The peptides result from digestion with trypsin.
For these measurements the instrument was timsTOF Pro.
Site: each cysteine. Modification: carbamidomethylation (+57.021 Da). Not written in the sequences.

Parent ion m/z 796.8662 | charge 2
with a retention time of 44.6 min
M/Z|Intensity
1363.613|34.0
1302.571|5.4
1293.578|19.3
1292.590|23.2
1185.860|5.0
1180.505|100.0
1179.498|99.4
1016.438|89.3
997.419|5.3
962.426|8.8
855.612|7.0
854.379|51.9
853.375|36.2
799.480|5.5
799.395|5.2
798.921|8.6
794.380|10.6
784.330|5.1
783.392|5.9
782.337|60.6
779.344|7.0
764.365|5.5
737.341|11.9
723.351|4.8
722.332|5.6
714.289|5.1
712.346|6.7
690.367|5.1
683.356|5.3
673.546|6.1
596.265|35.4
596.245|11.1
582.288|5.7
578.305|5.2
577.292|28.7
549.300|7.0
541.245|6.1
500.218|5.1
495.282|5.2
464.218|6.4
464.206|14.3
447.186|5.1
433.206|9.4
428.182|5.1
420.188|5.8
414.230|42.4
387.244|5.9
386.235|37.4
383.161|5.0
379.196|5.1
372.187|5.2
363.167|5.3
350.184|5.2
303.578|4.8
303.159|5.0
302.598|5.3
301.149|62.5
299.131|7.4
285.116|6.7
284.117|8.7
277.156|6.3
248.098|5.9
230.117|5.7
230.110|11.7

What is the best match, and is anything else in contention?
TQAIYYAWYEER
Match confidence: confident, 99%

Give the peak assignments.
433.206 y3, 596.265 y4, 782.337 y5, 853.375 y6, 1016.438 y7, 1179.498 y8, 1292.590 y9, 1363.613 y10, 230.117 b2, 301.149 b3, 414.230 b4, 577.292 b5, 500.218 y7-NH3++, 737.341 y11-H2O++, 284.117 b3-NH3, 722.332 b6-H2O, 794.380 b7-NH3, 386.235 a4, 549.300 a5, 1180.505 y8 iso1

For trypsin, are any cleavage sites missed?
None were missed.

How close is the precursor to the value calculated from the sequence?
The theoretical m/z is 796.8726, which gives an error of -8.1 ppm.